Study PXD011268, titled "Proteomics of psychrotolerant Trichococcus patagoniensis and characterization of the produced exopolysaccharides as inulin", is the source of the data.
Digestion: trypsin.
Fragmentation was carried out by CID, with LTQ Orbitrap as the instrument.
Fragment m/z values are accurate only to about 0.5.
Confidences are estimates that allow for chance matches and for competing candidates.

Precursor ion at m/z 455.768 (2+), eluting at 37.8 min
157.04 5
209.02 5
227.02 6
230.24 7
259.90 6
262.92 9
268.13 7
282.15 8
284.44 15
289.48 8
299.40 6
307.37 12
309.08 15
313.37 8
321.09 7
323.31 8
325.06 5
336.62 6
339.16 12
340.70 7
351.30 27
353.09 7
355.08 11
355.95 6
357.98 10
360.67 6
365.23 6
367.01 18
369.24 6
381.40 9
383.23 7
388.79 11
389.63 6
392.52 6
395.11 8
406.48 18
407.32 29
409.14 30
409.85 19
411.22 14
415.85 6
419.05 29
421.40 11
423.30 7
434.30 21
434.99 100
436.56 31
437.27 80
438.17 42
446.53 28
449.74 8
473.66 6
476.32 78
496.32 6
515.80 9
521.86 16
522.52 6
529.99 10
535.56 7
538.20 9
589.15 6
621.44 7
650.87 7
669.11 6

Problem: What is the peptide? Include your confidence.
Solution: (pyro)-QPLISELK
Confidence: fairly confident, 90%
Close rivals: nothing close

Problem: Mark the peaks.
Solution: b4 at 434.99, y4 at 476.32, precursor-H2O^2 at 446.53, b5 at 521.86, y3 at 388.79, y5 at 589.15, y2 at 259.90